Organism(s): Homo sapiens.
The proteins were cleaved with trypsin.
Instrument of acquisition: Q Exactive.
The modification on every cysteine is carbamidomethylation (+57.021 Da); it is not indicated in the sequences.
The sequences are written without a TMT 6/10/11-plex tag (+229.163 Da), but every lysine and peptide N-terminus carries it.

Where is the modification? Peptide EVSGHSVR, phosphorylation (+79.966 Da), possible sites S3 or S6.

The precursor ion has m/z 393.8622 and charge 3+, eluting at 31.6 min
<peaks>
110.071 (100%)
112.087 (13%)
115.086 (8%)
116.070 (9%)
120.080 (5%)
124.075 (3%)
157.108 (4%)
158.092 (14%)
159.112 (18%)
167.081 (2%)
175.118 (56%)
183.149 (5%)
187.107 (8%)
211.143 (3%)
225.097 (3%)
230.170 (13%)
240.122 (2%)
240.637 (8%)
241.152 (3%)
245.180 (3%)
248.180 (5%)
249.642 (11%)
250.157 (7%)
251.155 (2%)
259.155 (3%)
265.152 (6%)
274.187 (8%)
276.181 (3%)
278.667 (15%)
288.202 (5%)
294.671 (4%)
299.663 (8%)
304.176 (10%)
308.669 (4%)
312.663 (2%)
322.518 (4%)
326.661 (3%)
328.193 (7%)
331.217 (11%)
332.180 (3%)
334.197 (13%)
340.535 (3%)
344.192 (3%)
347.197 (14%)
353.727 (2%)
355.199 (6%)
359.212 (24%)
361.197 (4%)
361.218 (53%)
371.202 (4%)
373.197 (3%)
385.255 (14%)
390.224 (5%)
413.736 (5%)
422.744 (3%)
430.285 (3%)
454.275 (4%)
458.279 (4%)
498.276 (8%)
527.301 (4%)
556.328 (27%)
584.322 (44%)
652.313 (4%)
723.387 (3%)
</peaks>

Result: site S3, EVS[Phospho]GHSVR. y(4)^2 at 249.642, y(3) at 361.218 and y(4) at 498.276: consistent with S3, not with S6.

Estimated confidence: 0.99
Identified fragments: 175.118 y(1); 274.187 y(2); 361.218 y(3); 498.276 y(4); 249.642 y(4)^2; 359.212 b(1); 458.279 b(2); 157.108 y(1)-18; 158.092 y(1)-17; 344.192 y(3)-17; 240.637 y(4)-18^2; 312.663 y(6)-98^2; 723.387 y(7)-98; 527.301 b(3)-98; 584.322 b(4)-98; 331.217 a(1); 430.285 a(2); 159.112 int. SV-28; 187.107 int. SV; 225.097 int. HS; 110.071 Imm-H; 112.087 Imm-R-17; 230.170 cleaved tag